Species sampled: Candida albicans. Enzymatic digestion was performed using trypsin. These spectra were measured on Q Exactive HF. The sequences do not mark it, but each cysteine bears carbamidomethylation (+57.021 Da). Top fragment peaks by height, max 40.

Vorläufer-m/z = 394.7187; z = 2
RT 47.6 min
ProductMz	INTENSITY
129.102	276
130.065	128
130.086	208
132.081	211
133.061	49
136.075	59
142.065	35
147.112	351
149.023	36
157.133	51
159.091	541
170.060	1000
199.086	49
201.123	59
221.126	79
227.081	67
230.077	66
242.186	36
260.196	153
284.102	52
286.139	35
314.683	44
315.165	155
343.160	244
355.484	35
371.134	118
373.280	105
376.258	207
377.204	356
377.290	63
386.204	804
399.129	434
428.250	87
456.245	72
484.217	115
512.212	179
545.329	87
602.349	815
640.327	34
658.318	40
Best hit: WGGDLIK
Assignment confidence: 0.99
Mods: none | Chemical formula: C37H57N9O10 | Calculated mass: 787.4228 Da | Intensity explained: 49% | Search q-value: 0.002 | Protein match: Opaque-phase-specific protein OP4 (CAALFM_C405580CA, Q5A470) | Position in protein: 230-236 | Organism: Candida albicans | Measured neutral mass: 787.423 Da | Residues whose order the peaks leave open: G3-D4
Peak identities: 602.35 y6 | 386.20 precursor-17^2+ | 159.09 imm. W | 147.11 y1 | 129.10 y1-18 | 343.16 internal GGDL | 130.09 y1-17 | 260.20 y2 | 373.28 y3 | 545.33 y5 | 230.08 internal GGD | 242.19 y2-18 | 286.14 internal GDL